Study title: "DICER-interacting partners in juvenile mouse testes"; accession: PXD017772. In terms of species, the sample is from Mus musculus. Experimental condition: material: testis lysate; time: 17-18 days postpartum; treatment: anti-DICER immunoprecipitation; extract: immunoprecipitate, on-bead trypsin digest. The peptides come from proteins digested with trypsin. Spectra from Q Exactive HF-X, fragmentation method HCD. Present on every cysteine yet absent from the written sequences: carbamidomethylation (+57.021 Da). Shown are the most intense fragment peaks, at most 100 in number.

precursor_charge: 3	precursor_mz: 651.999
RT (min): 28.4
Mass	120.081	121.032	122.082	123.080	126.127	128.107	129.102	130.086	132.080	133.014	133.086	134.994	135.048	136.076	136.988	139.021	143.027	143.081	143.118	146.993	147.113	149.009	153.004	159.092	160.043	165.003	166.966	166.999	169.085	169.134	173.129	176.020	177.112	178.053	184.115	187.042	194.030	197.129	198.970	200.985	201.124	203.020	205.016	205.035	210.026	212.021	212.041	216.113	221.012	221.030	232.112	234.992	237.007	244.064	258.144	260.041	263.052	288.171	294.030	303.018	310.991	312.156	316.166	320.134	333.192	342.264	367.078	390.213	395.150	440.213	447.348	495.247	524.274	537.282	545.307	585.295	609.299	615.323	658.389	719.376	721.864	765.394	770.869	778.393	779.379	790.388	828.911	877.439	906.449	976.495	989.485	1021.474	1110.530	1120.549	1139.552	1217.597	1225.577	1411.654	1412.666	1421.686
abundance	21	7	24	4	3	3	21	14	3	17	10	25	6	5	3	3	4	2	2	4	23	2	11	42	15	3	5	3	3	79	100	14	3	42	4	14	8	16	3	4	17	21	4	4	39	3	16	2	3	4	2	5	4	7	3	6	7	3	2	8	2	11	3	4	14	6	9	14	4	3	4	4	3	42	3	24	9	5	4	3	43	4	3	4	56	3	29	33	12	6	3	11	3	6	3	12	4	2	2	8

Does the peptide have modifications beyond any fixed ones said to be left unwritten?
No, nothing to report.

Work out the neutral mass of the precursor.
Take the m/z, subtract 1.00728, multiply what remains by 3, and you get 1952.975 Da.

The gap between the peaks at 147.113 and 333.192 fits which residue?
For a gap of 186.079, the match is tryptophan (W), with residue mass 186.079.

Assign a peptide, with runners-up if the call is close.
SLPVDFRYPNLDFGWK
Certainty: almost certain

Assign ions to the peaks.
| m/z | ion |
|---|---|
| 173.129 | a2 |
| 169.134 | int(PV-CO) |
| 779.379 | y12(2+) |
| 721.864 | y11(2+) |
| 537.282 | y4 |
| 159.092 | Imm-W |
| 877.439 | y14(2+) |
| 828.911 | y13(2+) |
| 585.295 | y14(3+) |
| 147.113 | y1 |
| 129.102 | y1-H2O |
| 120.081 | Imm-F |
| 201.124 | b2 |
| 197.129 | int(PV) |
| 333.192 | y2 |
| 390.213 | y3 |
| 130.086 | y1-NH3 |
| 312.156 | int(PVD) |
| 976.495 | y8 |
| 136.076 | Imm-Y |
| 615.323 | int(PVDFR) |
| 778.393 | int(PVDFRY) |
| 765.394 | y6 |
| 316.166 | y2-NH3 |
| 770.869 | y12-NH3(2+) |
| 1139.552 | y9 |
| 440.213 | int(PNLD) |